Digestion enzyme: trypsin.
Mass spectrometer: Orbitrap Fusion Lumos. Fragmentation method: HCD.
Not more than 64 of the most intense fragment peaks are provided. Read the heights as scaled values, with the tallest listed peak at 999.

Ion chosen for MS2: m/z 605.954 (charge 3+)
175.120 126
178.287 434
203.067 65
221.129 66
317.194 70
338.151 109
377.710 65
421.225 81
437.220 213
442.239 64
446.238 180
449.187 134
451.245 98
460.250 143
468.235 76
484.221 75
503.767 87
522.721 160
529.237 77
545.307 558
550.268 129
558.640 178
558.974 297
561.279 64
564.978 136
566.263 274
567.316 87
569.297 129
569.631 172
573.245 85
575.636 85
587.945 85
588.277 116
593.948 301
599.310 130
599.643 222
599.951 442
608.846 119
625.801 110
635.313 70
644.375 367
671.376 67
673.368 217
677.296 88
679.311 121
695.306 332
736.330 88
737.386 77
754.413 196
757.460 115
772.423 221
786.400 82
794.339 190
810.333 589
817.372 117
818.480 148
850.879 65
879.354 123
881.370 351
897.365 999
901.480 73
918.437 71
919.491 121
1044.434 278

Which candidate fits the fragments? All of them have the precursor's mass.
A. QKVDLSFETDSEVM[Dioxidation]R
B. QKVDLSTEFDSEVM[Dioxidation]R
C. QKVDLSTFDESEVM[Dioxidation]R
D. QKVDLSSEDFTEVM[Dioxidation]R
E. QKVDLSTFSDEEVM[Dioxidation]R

Option: E; peptide: QKVDLSTFSDEEVM[Dioxidation]R.

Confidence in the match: strong
Annotation: 175.120 = y1; 338.151 = y2; 437.220 = y3; 566.263 = y4; 695.306 = y5; 810.333 = y6; 897.365 = y7; 449.187 = y7++; 1044.434 = y8; 522.721 = y8++; 573.245 = y9++; 671.376 = b6; 772.423 = b7; 919.491 = b8; 460.250 = b8++; 503.767 = b9++; 561.279 = b10++; 625.801 = b11++; 677.296 = y5-H2O; 879.354 = y7-H2O; 567.316 = b5-NH3; 754.413 = b7-H2O; 377.710 = b7-H2O++; 901.480 = b8-H2O; 451.245 = b8-H2O++; 599.951 = parent-H2O+++; 203.067 = int. SD